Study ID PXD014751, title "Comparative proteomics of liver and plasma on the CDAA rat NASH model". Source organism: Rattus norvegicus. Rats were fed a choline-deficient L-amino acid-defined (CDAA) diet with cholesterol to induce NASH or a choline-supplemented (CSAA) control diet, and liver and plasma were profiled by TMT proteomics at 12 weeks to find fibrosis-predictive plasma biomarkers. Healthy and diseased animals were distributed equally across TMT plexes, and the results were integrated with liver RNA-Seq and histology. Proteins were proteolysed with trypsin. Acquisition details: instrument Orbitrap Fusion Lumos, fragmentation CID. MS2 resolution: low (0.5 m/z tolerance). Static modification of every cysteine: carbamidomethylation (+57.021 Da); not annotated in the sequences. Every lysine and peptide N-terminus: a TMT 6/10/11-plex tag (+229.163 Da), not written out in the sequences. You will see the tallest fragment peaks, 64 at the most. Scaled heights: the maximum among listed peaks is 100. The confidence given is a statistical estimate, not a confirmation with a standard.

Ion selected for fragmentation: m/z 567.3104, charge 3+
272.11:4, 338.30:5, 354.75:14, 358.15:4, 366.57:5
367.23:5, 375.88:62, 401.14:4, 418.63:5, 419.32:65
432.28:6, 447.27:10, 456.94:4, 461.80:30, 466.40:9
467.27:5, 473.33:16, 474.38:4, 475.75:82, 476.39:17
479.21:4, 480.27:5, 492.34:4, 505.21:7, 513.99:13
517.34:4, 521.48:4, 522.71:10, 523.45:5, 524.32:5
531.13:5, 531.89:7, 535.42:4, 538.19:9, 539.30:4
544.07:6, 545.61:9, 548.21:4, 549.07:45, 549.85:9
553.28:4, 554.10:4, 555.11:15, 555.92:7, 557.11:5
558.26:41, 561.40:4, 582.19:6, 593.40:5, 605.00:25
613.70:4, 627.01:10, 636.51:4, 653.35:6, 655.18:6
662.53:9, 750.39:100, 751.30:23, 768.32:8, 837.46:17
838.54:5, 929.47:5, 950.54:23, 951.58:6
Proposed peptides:
#1 HLLDELPDTVYR	0.99
Modifications: only the fixed ones | Precursor error: -2.9 ppm | Share of listed intensity explained: 52% | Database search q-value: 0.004 | Measured neutral mass: 1698.909 Da | Stretches of unproven order: T9-V10, Y11-R12
Explained peaks: 338.30 y2; 354.75 b4 2+; 367.23 b1; 375.88 y6 2+; 419.32 b5 2+ or y3-H2O; 432.28 y7 2+; 475.75 b6 2+; 480.27 b2; 524.32 b7 2+; 538.19 y4; 539.30 y4 isotope; 593.40 b3; 653.35 y5; 750.39 y6; 751.30 y6 isotope; 837.46 b5; 838.54 b5 isotope; 950.54 b6; 951.58 b6 isotope